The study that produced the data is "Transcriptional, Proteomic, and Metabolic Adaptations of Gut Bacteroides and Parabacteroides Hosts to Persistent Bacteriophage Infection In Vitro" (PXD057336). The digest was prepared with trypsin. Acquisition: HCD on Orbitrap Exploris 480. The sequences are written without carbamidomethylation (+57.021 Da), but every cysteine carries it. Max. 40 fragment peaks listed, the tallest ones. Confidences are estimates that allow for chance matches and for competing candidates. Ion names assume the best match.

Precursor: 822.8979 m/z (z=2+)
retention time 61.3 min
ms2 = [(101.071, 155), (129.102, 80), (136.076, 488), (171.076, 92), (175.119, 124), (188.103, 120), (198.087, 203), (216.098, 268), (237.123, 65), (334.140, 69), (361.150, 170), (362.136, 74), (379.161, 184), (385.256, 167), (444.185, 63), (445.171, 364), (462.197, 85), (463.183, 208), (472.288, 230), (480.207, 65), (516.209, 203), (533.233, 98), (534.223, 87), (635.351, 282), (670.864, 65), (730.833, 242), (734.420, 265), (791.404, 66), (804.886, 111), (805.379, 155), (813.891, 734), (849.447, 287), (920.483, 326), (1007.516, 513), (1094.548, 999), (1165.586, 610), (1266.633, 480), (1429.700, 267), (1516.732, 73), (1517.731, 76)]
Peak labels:
175.119,y1
385.256,y3
472.288,y4
635.351,y5
734.420,y6
849.447,y7
920.483,y8
1007.516,y9
1094.548,y10
1165.586,y11
1266.633,y12
1429.700,y13
1516.732,y14
216.098,b2
379.161,b3
480.207,b4
198.087,b2-H2O
361.150,b3-H2O
362.136,b3-NH3
462.197,b4-H2O
463.183,b4-NH3
533.233,b5-H2O
534.223,b5-NH3
101.071,a1
188.103,a2
813.891,parent-H2O²⁺
136.076,immonium Y
1517.731,y14 13C
Best match: QSYTASSADVYSPIR, probability 99%
Elemental formula: C71H109N19O26
Matched intensity: 83%
Bond coverage: 13 of 14
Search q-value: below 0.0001
Precursor neutral mass: 1643.781 Da